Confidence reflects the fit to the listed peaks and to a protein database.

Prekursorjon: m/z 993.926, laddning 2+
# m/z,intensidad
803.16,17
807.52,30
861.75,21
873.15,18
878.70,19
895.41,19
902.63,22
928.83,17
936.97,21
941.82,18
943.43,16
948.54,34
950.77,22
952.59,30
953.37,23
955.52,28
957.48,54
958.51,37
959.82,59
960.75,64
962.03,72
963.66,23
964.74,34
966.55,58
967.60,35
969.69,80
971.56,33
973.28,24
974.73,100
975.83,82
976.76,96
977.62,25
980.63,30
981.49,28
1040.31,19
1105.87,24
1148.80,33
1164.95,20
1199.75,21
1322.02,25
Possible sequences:
- SSDTTSSSEINANTNTSDR [highly likely, 90%]
Mods: none
Molecular formula: C74H123N25O39
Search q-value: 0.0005
Peak labels: y7+ at 807.52, y8+ +A at 878.70, y10+ +IN at 1105.87, y12+ +SE at 1322.02, y18++ at 950.77

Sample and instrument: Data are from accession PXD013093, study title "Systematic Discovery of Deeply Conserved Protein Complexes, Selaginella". Sample: Selaginella moellendorffii. Conditions of this sample: run type: fraction series; material: green tissue; extract: native protein extract, size exclusion chromatography; fraction: SEC fraction 06. Proteins were digested with trypsin. The experiment used Orbitrap Fusion Lumos as its mass spectrometer. Fragment masses are of low resolution, good to about 0.5 m/z.